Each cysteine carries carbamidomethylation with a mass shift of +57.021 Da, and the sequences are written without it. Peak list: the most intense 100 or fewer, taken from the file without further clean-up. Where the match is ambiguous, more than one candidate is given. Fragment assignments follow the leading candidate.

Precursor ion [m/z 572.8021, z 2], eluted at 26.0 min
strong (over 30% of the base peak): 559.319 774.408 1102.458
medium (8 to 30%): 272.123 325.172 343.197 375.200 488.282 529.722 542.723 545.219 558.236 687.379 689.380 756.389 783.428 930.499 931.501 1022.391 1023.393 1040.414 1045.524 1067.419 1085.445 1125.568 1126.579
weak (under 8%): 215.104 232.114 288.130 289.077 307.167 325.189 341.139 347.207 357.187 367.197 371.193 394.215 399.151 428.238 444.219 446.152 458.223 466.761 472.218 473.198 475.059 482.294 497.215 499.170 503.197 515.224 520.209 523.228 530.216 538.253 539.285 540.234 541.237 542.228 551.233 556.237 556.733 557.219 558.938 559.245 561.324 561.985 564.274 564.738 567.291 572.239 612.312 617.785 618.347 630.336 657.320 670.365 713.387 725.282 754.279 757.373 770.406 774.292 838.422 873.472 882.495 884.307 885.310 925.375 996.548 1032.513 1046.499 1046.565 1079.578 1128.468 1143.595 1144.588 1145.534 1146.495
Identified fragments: 215.10 b2, 272.12 b3, 343.20 a4, 357.19 y3-H2O, 371.19 b4, 375.20 y3, 428.24 y8-H2O++, 458.22 b5, 488.28 y4, 559.32 y5, 657.32 b7, 687.38 y6, 756.39 y7-H2O, 757.37 y7-NH3, 770.41 b8, 774.41 y7, 873.47 y8, 930.50 y9, 931.50 y9 isotope, 1045.52 y10, 1144.59 precursor
Candidate sequences:
#1 VDGVSQALAER (99%)
Monoisotopic mass: 1143.5884 Da
Explained intensity: 43%
Bonds covered: 8 of 10

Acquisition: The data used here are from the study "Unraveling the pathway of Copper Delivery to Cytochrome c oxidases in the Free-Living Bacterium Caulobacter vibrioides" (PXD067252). Sample source (organism): Caulobacter vibrioides NA1000. The protease here was trypsin. Spectra from timsTOF Pro.